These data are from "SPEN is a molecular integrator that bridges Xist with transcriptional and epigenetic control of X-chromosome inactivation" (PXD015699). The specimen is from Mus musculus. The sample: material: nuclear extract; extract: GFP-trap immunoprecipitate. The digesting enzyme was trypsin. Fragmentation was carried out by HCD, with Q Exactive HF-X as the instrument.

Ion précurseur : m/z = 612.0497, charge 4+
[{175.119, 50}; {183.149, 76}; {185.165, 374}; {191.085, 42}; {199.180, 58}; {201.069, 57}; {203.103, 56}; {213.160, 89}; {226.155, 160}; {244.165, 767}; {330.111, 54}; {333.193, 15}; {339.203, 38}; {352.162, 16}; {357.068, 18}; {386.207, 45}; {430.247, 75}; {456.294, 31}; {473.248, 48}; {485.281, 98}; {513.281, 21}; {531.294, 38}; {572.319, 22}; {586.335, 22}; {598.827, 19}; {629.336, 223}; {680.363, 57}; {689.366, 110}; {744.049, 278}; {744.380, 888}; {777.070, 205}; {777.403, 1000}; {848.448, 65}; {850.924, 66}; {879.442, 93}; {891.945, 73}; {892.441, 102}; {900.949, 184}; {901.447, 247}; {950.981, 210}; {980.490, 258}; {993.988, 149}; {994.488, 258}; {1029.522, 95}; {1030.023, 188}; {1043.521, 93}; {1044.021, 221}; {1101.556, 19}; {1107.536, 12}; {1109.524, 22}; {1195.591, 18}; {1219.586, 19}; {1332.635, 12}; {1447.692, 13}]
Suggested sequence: MSEPLQNVVDHMANHLGVSPNR
Reliability: fairly confident, 90%
Modified residues: none
Molecular formula: C102H165N33O33S2
Monoisotopic mass: 2444.1689 Da
Precursor error: +0.3 ppm
Matched intensity: 11%
Precursor neutral mass: 2444.170 Da
Assigned peaks:
[{175.119, 50} <y1+>; {183.149, 76} <?>; {185.165, 374} <?>; {191.085, 42} <a2+>; {199.180, 58} <?>; {201.069, 57} <b2-H2O+>; {203.103, 56} <?>; {213.160, 89} <?>; {226.155, 160} <?>; {244.165, 767} <?>; {330.111, 54} <b3-H2O+>; {333.193, 15} <?>; {339.203, 38} <?>; {352.162, 16} <?>; {357.068, 18} <?>; {386.207, 45} <y3+>; {430.247, 75} <?>; {456.294, 31} <?>; {473.248, 48} <y4+>; {485.281, 98} <?>; {513.281, 21} <?>; {531.294, 38} <?>; {572.319, 22} <y5+>; {586.335, 22} <?>; {598.827, 19} <?>; {629.336, 223} <y6+>; {680.363, 57} <?>; {689.366, 110} <?>; {744.049, 278} <?>; {744.380, 888} <?>; {777.070, 205} <?>; {777.403, 1000} <?>; {848.448, 65} <?>; {850.924, 66} <?>; {879.442, 93} <?>; {891.945, 73} <?>; {892.441, 102} <?>; {900.949, 184} <?>; {901.447, 247} <?>; {950.981, 210} <?>; {980.490, 258} <b9-H2O+>; {993.988, 149} <?>; {994.488, 258} <?>; {1029.522, 95} <?>; {1030.023, 188} <?>; {1043.521, 93} <?>; {1044.021, 221} <?>; {1101.556, 19} <?>; {1107.536, 12} <?>; {1109.524, 22} <?>; {1195.591, 18} <y11+>; {1219.586, 19} <?>; {1332.635, 12} <y12+>; {1447.692, 13} <y13+>]